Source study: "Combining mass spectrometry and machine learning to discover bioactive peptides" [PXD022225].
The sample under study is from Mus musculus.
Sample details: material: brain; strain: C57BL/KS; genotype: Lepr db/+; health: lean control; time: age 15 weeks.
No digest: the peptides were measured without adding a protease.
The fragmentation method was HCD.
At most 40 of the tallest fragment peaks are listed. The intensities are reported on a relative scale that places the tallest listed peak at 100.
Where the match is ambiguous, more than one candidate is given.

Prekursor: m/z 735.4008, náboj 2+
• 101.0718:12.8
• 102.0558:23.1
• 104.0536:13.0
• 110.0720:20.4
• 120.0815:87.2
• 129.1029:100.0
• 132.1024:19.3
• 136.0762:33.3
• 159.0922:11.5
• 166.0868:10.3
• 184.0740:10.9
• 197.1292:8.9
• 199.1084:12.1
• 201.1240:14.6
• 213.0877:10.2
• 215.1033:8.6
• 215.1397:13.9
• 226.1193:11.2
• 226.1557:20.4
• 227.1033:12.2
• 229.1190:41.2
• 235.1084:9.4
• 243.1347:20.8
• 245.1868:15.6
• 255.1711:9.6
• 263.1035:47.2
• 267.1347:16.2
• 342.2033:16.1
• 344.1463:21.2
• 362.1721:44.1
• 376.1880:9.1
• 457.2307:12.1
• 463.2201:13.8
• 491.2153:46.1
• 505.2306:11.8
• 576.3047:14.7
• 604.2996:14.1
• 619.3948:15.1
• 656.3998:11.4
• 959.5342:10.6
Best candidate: IAVHVVPDQLMTF (prob. 90%)
PTMs: none
Monoisotopic mass: 1468.7748 Da
Mass error: +8.3 ppm
Intensity explained: 22%
Cleavages seen: 4 of 12
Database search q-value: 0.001
Protein: Macrophage migration inhibitory factor (Mif, P34884)
Location: 38-50
Taxon: Mus musculus
Measured neutral mass: 1468.787 Da
Labelled peaks: 120.0815 -> imm F | 110.0720 -> imm H | 267.1347 -> y(2) | 619.3948 -> b(6) | 104.0536 -> imm M | 101.0718 -> imm Q | 959.5342 -> b(9) | 166.0868 -> y(1)